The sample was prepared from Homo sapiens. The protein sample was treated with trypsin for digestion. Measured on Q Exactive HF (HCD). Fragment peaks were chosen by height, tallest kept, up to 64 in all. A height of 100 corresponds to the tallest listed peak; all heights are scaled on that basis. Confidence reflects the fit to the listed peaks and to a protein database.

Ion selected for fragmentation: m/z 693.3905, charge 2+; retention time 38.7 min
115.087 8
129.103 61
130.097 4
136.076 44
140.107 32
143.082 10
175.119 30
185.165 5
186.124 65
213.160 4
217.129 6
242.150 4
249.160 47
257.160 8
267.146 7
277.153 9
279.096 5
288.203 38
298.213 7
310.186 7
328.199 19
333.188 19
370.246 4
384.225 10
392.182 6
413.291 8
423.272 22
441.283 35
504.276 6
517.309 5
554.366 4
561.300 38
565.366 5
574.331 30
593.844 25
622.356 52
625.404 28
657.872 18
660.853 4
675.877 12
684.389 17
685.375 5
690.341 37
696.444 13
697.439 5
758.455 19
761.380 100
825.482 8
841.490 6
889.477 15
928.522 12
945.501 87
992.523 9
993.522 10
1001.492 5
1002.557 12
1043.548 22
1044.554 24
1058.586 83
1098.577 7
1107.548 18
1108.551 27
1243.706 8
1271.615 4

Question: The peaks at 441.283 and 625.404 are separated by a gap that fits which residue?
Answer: For a gap of 184.121, the match is lysine (K) with propionylation, with residue mass 184.121.

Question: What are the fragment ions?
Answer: y1 +R 175.119 | y2 +I 288.203 | y4 +SE 504.276 | y5 +G 561.300 | y6 +E 690.341 | y7 +A 761.380 | y8 +K[+56.0262] 945.501 | y9 +L 1058.586 | y10^2 +K 593.844 | y11 +G 1243.706 | y11^2 622.356 | y12^2 +A 657.872 | b2 +AA 143.082 | b4 +GK 328.199 | b5 +L 441.283 | b6 +K[+56.0262] 625.404 | b7 +A 696.444 | b8 +E 825.482 | b11 +GSE 1098.577 | b4-H2O 310.186 | b5-H2O 423.272 | a2 115.087 | a5 413.291 | prec-H2O^2 684.389 | int. GK 186.124 | int. AGK 257.160 | int. LK[+56.0262] 298.213 | int. AGKL 370.246

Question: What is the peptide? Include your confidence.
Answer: AAGKLK[+56.0262]AEGSEIR
Certainty: 90%

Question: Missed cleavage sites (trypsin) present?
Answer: 1 skipped, after K4.

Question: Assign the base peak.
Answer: The m/z 761.380 peak is y7, meaning the last 7 residues (AEGSEIR), charge 1+.